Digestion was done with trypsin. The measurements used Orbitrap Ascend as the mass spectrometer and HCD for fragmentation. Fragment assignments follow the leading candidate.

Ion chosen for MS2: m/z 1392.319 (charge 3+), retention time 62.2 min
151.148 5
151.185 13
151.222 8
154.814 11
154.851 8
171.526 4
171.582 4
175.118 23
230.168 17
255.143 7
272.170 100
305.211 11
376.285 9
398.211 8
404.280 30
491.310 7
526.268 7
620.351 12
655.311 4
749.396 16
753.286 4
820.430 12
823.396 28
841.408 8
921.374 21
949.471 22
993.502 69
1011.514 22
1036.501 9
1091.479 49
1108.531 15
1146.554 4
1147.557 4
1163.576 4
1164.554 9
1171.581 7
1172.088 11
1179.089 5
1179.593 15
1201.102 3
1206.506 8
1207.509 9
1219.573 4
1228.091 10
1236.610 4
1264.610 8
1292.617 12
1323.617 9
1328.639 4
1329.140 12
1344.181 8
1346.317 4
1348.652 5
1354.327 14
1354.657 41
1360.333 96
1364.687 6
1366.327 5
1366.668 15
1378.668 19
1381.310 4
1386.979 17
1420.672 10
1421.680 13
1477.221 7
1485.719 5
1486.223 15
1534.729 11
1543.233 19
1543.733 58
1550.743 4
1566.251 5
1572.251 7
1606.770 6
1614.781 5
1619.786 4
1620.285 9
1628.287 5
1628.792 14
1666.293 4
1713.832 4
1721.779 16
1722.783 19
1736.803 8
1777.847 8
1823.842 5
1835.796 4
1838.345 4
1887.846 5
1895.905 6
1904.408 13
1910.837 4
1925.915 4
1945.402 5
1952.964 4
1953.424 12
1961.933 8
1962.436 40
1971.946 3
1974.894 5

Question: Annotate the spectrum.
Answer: 175.118 = y1, 272.170 = y2, 753.286 = y6, 921.374 = y8, 1091.479 = y10, 404.280 = b1, 491.310 = b2, 620.351 = b3, 749.396 = b4, 820.430 = b5, 949.471 = b6, 1036.501 = b7, 1164.554 = b8, 1292.617 = b9, 1420.672 = b10, 1721.779 = b12, 1171.581 = b15(2+), 1264.610 = b17(2+), 1328.639 = b18(2+), 1421.680 = b20(2+), 1485.719 = b21(2+), 255.143 = y2-NH3, 398.211 = y4-H3PO4, 526.268 = y5-H3PO4, 655.311 = y6-H3PO4, 823.396 = y8-H3PO4, 993.502 = y10-H3PO4, 1146.554 = b8-H2O, 376.285 = a1, 305.211 = cleaved tag, 1147.557 = b8-H2O+i, 1172.088 = b15(2+)+i, 1329.140 = b18(2+)+i, 1486.223 = b21(2+)+i, 1722.783 = b12+i

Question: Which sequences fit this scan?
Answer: [TMTpro]-VSEEAESQQQWDTSK[TMTpro]GEQVSQNGLPAEQGS[Phospho]PR (prob. 0.99)

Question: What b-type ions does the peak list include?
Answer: b1, b2, b3, b4, b5, b6, b7, b8, b9, b10, b12, b15, b17, b18, b20 and b21.

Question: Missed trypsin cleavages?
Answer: 1 (after K15).